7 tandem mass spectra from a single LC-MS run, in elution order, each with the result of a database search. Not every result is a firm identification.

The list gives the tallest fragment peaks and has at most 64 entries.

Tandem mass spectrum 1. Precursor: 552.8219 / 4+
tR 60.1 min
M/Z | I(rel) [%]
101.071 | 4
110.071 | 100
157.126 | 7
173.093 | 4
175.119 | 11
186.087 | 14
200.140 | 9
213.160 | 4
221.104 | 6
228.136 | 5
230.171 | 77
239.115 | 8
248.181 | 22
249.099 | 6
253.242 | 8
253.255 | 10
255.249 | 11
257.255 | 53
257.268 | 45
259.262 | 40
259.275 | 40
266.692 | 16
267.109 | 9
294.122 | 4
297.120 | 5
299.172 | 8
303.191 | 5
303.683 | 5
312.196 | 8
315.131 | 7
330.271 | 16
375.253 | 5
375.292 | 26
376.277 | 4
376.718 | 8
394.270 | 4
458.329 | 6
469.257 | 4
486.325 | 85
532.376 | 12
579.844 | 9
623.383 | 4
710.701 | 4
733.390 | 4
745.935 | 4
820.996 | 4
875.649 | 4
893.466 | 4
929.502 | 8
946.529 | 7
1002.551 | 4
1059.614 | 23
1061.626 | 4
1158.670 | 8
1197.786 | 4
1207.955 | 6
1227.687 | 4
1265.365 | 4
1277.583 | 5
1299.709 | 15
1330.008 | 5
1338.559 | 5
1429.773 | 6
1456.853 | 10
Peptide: K(+229.16)QHEANIVLQNGDK(+229.16)R
Certainty: 80%
Not ruled out: (+229.16)-KQHEANIVLQNGDK(+229.16)R (15%)
These differ only in where the modification sits.
Assignments for the first candidate: 110.071 is imm. H; 486.325 is b2+; 230.171 is intact tag; 1059.614 is y7+; 266.692 is y2++; 330.271 is a1+; 532.376 is y2+; 175.119 is y1+; 1456.853 is y11+; 579.844 is y8++; 312.196 is b3++; 376.718 is b4++; 299.172 is internal ANI; 929.502 is y6-NH3+; 315.131 is internal EAN; 946.529 is y6+; 458.329 is a2+; 303.191 is b3-H2O++; 303.683 is b3-NH3++; 297.120 is internal EAN-H2O; 101.071 is imm. Q; 469.257 is b6++; 623.383 is b3+

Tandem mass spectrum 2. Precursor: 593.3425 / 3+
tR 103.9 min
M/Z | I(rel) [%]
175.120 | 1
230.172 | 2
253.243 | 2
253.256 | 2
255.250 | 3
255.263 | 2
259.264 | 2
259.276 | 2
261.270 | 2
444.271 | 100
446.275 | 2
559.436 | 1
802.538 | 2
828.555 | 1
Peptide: (+229.16)-K(+229.16)M(+15.99)WLSPN(+0.98)GTIR
Certainty: 40%
Not ruled out: anything else (60%)
Assignments: 446.275 is y4+; 230.172 is intact tag; 559.436 is a1+; 175.120 is y1+

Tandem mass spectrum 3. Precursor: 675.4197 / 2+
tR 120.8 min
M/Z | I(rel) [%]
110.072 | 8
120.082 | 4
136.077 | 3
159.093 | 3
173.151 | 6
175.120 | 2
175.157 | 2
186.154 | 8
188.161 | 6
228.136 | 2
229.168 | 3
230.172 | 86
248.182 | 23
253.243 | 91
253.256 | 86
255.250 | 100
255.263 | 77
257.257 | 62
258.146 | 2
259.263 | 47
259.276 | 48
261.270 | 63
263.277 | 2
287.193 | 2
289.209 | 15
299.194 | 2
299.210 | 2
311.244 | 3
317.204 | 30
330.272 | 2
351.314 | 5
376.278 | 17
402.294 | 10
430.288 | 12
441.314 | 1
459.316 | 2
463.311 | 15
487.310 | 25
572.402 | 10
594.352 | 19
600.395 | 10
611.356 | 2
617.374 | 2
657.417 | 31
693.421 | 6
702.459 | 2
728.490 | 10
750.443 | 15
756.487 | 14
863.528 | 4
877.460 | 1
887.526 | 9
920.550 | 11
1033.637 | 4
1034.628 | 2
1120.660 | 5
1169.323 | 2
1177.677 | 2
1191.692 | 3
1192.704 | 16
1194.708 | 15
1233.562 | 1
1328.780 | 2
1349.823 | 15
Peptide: (+229.16)-SLGLGVMSK(+229.16)
Certainty: 99%
Not ruled out: none in contention
Assignments: 230.172 is intact tag; 657.417 is b5+; 317.204 is b1+; 487.310 is b3+; 594.352 is y3+; 376.278 is y1+; 1349.823 is precursor+; 289.209 is a1+; 750.443 is y5+; 463.311 is y2+; 756.487 is b6+; 430.288 is b2+; 920.550 is y7+; 600.395 is b4+; 572.402 is a4+; 402.294 is a2+; 728.490 is a6+; 887.526 is b7+; 693.421 is y4+; 863.528 is y6+; 1033.637 is y8+; 459.316 is a3+; 228.136 is internal GLG

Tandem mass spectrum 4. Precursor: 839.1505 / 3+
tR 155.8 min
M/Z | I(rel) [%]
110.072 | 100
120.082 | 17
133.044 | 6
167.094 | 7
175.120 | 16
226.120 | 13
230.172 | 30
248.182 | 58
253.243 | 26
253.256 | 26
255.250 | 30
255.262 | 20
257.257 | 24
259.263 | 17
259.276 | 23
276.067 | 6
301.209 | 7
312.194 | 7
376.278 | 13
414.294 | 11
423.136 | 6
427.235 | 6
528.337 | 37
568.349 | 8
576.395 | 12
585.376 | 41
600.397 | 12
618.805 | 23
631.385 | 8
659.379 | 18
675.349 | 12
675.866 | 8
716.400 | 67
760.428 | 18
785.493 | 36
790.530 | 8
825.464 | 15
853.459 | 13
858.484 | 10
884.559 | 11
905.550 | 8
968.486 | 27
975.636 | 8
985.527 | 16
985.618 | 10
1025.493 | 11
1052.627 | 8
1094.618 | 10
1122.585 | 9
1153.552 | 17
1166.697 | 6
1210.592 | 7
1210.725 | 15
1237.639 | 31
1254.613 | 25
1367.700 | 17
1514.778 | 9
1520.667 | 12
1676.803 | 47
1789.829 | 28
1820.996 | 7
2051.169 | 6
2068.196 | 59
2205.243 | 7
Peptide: (+229.16)-SLGLC(+57.02)PQHN(+0.98)ILFDTLTVK(+229.16)
Certainty: 60%
Not ruled out: (+229.16)-SLGLC(+57.02)PQHNILFDTLTVK(+229.16) selected as M+1 (25%)
The 1 Da shift has two readings: isotope or deamidation.
Assignments for the first candidate: 110.072 is imm. H; 1237.639 is b9+; 230.172 is intact tag; 760.428 is b5+; 120.082 is imm. F; 376.278 is y1+; 576.395 is y3+; 600.397 is b4+; 631.385 is y9-NH3++; 1052.627 is y7+; 675.866 is b10++; 905.550 is y6+; 790.530 is y5+; 133.044 is imm. C(cam)

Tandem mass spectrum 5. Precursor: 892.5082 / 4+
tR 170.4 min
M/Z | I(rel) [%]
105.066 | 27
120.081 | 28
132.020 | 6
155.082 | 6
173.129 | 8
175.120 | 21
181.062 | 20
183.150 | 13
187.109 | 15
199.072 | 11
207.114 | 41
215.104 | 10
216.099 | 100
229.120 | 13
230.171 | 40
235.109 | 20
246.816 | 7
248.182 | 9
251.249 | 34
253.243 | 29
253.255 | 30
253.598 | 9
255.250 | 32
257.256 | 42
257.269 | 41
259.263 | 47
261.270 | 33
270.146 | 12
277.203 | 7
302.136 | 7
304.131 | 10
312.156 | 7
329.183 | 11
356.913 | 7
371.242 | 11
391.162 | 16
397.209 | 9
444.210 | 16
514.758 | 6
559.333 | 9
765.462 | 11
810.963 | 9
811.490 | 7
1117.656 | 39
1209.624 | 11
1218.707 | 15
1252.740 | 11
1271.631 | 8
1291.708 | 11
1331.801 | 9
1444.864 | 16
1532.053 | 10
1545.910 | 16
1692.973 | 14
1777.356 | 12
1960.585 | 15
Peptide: SQLDVSFSSLGPIEGK(+229.16)FTLLTPK(+229.16)YEPVR
Certainty: 90%
Not ruled out: none in contention
Assignments: 216.099 is b2+; 230.171 is intact tag; 1117.656 is y7+; 120.081 is imm. F; 175.120 is y1+; 444.210 is b4+; 1545.910 is y11+; 1444.864 is y10+; 1218.707 is y8+; 1692.973 is y12+; 329.183 is b3+; 371.242 is y3+; 199.072 is b2-NH3+; 1331.801 is y9+; 559.333 is y7++; 397.209 is internal GPIE; 312.156 is b3-NH3+; 302.136 is internal DVS

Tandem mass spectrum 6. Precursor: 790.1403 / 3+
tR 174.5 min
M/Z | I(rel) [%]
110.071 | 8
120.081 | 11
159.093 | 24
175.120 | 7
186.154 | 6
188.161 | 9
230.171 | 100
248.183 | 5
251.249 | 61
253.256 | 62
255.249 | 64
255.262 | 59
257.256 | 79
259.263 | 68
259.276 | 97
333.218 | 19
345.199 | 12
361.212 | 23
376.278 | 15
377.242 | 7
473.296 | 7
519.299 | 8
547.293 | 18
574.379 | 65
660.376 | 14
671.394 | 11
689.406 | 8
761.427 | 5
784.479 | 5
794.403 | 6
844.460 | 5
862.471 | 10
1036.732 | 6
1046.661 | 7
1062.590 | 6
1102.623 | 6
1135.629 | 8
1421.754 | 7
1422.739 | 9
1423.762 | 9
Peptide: (+229.16)-MWLTTLSFIK(+229.16)DPTK(+229.16)
Certainty: 99%
Not ruled out: none in contention
Assignments: 230.171 is intact tag; 574.379 is y3+; 159.093 is imm. W; 361.212 is b1+; 333.218 is a1+; 547.293 is b2+; 376.278 is y1+; 660.376 is b3+; 120.081 is imm. F; 671.394 is y4-H2O+; 862.471 is b5+; 689.406 is y4+; 519.299 is a2+; 1046.661 is y5+; 1062.590 is b7+; 844.460 is b5-H2O+; 761.427 is b4+

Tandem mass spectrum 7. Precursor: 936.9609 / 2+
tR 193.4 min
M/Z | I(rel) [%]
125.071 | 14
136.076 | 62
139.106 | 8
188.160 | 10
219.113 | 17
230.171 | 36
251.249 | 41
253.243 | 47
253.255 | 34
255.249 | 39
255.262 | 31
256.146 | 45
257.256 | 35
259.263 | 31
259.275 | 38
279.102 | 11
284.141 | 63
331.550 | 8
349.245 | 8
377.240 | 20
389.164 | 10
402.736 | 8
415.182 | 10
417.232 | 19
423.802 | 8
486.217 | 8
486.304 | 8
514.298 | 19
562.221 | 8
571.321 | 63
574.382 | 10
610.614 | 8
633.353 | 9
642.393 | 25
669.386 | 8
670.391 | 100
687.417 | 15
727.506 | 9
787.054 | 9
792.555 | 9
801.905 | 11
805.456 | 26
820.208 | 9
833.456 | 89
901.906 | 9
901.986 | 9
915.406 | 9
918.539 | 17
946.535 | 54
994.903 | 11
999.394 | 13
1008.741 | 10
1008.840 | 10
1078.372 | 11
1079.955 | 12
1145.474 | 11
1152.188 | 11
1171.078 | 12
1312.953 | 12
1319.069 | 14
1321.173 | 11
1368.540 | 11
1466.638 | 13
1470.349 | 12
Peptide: (+229.16)-FHGVYLPWMAYME
Certainty: 99%
Not ruled out: none in contention
Assignments: 670.391 is b4+; 833.456 is b5+; 571.321 is b3+; 136.076 is imm. Y; 946.535 is b6+; 230.171 is intact tag; 805.456 is a5+; 642.393 is a4+; 377.240 is b1+; 514.298 is b2+; 918.539 is a6+; 279.102 is y2+; 389.164 is internal WMA; 415.182 is internal PWM; 486.304 is a2+; 349.245 is a1+; 486.217 is internal PWMA

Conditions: Sampled organism(s): Mytilus galloprovincialis. The proteins had been digested by trypsin. Instrument | LTQ Orbitrap Elite.